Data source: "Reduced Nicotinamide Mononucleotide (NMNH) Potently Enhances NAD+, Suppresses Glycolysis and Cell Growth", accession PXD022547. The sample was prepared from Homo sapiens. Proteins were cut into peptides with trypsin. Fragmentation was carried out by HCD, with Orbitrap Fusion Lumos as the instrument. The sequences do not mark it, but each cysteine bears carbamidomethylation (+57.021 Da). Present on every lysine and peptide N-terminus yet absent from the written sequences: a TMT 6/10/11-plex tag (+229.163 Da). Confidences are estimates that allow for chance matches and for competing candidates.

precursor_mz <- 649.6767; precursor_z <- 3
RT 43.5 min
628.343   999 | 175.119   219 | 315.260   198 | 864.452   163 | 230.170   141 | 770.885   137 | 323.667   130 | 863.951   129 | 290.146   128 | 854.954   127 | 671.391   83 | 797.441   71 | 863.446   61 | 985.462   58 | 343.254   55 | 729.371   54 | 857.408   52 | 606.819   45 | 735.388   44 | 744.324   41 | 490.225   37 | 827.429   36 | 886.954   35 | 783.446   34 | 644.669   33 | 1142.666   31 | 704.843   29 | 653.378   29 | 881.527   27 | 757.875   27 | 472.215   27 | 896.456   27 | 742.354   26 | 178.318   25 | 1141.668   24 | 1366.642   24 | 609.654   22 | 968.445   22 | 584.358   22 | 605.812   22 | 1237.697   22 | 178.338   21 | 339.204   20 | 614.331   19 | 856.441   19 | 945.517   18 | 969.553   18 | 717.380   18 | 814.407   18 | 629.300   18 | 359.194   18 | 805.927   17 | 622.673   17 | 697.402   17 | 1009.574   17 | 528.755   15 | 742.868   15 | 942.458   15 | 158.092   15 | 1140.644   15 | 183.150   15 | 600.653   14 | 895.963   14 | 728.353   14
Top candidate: IM[+15.9949]GTSPLQIDRAEDR
Assignment confidence: high
Modified residues: oxidation on M2; Chemical formula: C78[13C]4H140N23[15N]O28S; Precursor mass error: -0.6 ppm; Matched intensity: 64%; Cleavages seen: 7 of 14; From protein: Carbamoyl-phosphate synthase [ammonia], mitochondrial (CPS1, P31327); Measured neutral mass: 1946.008 Da
Peak identities:
ion	m/z
y1	175.119
y2	290.146
y4	490.225
y5++	323.667
y10++	606.819
y13++	729.371
b1	343.254
b5	735.388
b14++	886.954
y1-NH3	158.092
y4-H2O	472.215
y5-NH3	629.300
y6-NH3	744.324
y7-NH3	857.408
y8-NH3	985.462
b4-CH4SO	584.358
b5-CH4SO	671.391
b5-H2O	717.380
b7-CH4SO	881.527
b10-CH4SO	1237.697
a1	315.260
parent-CH4SO+++	628.343
int. PLQ	339.204
cleaved tag	230.170